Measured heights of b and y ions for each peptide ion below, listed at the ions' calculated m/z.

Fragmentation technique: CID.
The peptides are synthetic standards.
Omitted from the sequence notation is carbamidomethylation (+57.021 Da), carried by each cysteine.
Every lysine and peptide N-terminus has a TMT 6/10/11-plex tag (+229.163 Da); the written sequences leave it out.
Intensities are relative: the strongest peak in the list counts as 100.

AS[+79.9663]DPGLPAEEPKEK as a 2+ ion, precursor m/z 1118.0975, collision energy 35
	peak 1652.962 100 y11
	peak 583.233 52 b3
	peak 826.985 51 y11²⁺
	peak 1385.804 43 y8
	peak 959.629 39 y4
	peak 850.391 22 b6
	peak 1088.672 12 y5
	peak 1276.566 12 b10
	peak 693.406 5 y8²⁺
	peak 1147.523 5 b9
	peak 1767.989 5 y12
	peak 884.498 4 y12²⁺
	peak 1018.481 4 b8
	peak 1217.714 4 y6
	peak 1498.888 4 y9
	peak 376.276 3 y1
	peak 468.206 3 b2
	peak 930.463 3 b13²⁺
	peak 505.318 2 y2
	peak 737.307 2 b5
	peak 967.997 2 y13²⁺
	peak 1859.919 2 b13
	peak 1555.910 1 y10

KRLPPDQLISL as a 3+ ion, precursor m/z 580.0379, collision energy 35
	peak 760.490 100 b9²⁺
	peak 703.948 80 b8²⁺
	peak 647.406 21 b7²⁺
	peak 804.006 17 b10²⁺
	peak 219.134 10 y2
	peak 583.377 9 b6²⁺
	peak 428.810 4 b3²⁺
	peak 573.361 3 y5
	peak 372.268 2 b2²⁺
	peak 332.218 1 y3
	peak 525.863 1 b5²⁺

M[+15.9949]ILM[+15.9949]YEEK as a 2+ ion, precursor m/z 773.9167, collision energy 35
	peak 505.318 100 y2
	peak 376.276 86 y1
	peak 797.424 70 y4
	peak 1057.544 64 y6
	peak 1171.558 62 b7
	peak 944.460 55 y5
	peak 603.374 53 b3
	peak 377.206 51 b1
	peak 1170.628 50 y7
	peak 634.361 44 y3
	peak 1042.515 44 b6
	peak 490.290 37 b2
	peak 750.409 23 b4
	peak 913.472 16 b5
	peak 399.216 2 y4²⁺
	peak 585.818 2 y7²⁺
	peak 472.733 1 y5²⁺